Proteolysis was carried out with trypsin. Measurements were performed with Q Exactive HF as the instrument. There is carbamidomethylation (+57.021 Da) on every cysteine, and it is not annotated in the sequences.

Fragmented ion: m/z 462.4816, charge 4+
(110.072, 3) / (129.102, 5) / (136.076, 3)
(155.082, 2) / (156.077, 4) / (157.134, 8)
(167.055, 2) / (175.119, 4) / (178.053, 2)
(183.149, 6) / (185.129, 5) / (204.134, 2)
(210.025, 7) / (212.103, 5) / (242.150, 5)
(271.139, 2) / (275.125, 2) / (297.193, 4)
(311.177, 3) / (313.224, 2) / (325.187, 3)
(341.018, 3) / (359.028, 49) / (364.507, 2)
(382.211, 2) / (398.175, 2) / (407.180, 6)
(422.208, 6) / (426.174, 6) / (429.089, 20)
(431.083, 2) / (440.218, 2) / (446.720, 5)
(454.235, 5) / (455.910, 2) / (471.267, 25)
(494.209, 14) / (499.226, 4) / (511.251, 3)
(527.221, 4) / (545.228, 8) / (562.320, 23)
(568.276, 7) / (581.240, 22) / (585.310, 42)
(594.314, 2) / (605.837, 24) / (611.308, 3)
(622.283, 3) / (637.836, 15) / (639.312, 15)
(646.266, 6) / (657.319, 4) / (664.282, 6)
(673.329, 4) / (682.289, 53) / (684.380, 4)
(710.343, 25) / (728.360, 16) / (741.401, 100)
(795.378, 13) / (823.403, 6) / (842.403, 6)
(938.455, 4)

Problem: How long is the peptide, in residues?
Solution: Residue count: 19.

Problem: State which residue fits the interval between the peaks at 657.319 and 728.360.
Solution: The spacing comes out at 71.041. That corresponds to alanine (A), residue mass 71.037.

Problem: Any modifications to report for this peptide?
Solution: No, none.

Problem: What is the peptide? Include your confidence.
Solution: QKAEEAAIGGPITSSGGHH
Confidence: confident, 99%

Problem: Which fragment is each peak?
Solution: imm(H) = 110.072, y1 = 156.077, GGP internal = 212.103, y2-H2O = 275.125, b3-NH3 = 311.177, IGGP internal = 325.187, y4 = 407.180, b4-NH3 = 440.218, y9++ = 446.720, y5 = 494.209, b5-H2O = 568.276, y6 = 581.240, b6-H2O = 639.312, b6 = 657.319, y7-H2O = 664.282, y7 = 682.289, b7-H2O = 710.343, b7 = 728.360, y8 = 795.378, b10-NH3 = 938.455
Likely interfering peptide: ALGVNPAQR [z=2] - y1 = 175.119, b2 = 185.129, b3 = 242.150, y4 = 471.267, y5 = 585.310, y6 = 684.380, y7 = 741.401